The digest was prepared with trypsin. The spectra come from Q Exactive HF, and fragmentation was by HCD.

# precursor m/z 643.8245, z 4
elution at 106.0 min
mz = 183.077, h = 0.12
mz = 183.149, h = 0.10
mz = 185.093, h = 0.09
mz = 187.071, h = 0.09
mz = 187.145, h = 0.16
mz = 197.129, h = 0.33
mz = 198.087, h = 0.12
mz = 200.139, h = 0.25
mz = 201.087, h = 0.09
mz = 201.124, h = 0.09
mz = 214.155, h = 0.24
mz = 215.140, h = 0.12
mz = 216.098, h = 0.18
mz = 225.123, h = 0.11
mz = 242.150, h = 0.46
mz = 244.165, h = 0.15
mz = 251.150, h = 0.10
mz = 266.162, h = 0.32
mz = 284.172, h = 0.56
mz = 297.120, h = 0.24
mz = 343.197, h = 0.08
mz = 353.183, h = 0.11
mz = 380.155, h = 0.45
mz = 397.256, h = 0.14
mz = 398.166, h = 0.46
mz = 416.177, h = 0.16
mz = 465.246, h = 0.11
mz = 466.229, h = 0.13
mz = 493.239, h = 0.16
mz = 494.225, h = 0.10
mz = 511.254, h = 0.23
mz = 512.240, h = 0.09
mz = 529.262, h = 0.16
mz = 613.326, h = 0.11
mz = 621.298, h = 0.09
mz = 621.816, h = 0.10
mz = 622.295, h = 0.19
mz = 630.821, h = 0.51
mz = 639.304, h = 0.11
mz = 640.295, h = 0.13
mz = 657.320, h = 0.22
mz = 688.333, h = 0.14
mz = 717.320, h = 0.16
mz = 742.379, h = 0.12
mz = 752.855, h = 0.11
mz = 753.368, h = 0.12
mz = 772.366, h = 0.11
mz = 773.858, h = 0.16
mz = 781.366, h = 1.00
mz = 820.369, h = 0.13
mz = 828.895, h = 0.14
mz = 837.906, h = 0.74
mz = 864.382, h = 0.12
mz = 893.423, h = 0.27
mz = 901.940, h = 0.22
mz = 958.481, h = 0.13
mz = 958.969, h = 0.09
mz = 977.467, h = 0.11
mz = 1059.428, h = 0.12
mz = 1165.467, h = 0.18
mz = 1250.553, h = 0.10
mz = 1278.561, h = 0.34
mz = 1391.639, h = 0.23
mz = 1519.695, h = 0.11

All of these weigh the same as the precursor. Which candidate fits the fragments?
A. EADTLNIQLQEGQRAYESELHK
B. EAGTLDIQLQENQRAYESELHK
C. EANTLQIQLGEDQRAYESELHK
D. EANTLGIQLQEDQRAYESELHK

C fits best. A count of matched b and y ions gives 6 for A, 6 for B, 15 for C and 10 for D.

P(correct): 99%
Labelled peaks: y2+ (284.172); y3+ (397.256); y5+ (613.326); y6+ (742.379); y10++ (630.821); y11++ (688.333); y12++ (752.855); y13++ (781.366); y14++ (837.906); y15++ (901.940); y16++ (958.481); b2+ (201.087); b4+ (416.177); b5+ (529.262); b6+ (657.320); y2-H2O+ (266.162); y10-H2O++ (621.816); y13-H2O++ (772.366); y14-H2O++ (828.895); y15-NH3++ (893.423); b2-H2O+ (183.077); b3-H2O+ (297.120); b4-H2O+ (398.166); b5-H2O+ (511.254); b5-NH3+ (512.240); b6-H2O+ (639.304); b6-NH3+ (640.295); int(GE) (187.071); int(TL-CO) (187.145); int(TL-H2O) (197.129); int(NT-H2O) (198.087); int(LQ-CO) (214.155); int(TL) (215.140); int(NT) (216.098); int(LQ) (242.150); int(LH) (251.150); int(TLQ) (343.197)